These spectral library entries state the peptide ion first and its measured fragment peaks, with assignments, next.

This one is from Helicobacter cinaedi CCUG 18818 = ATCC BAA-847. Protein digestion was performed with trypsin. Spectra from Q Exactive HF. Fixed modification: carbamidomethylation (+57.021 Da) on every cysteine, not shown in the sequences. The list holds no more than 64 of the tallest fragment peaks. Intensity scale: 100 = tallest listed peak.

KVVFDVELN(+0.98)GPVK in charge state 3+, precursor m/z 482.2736
973.50 [6%] 860.41 [6%] 851.45 [6%] 817.45 [11%](b7) 772.30 [7%] 757.41 [16%](y7) 739.40 [16%](y7-H2O) 688.40 [29%](b6) 660.40 [6%] 628.37 [56%](y6)
610.36 [12%] 589.33 [58%](b5) 571.32 [8%](b5-H2O) 515.28 [94%](y5) 514.30 [7%] 513.28 [6%] 497.27 [14%] 474.31 [6%](b4) 461.24 [9%](internal VVFD) 426.31 [7%]
400.26 [64%](y4) 383.24 [14%] 369.18 [30%](internal N(+0.98)GPV) 362.17 [17%](internal VFD) 354.21 [8%] 351.17 [8%] 343.23 [25%](y3) 341.18 [20%] 336.20 [74%] 327.24 [13%](b3)
323.17 [9%] 318.19 [7%] 309.23 [8%](b3-H2O) 304.04 [16%] 303.99 [8%] 298.14 [10%] 284.17 [100%] 270.11 [6%](internal N(+0.98)GP) 266.16 [53%] 263.10 [8%]
254.15 [10%](internal GPV) 248.15 [8%] 237.14 [7%] 229.12 [10%] 215.14 [9%] 201.12 [8%] 199.18 [9%] 199.11 [6%] 197.13 [22%] 187.07 [21%]
183.15 [19%] 183.11 [7%] 169.13 [20%] 159.08 [13%] 156.08 [16%] 155.08 [12%] 147.11 [34%](y1) 136.08 [13%] 130.09 [17%](y1-NH3) 129.10 [44%](y1-H2O)
127.09 [9%] 120.08 [31%](imm F) 110.07 [32%] 102.06 [28%](imm E)
ID confidence: very high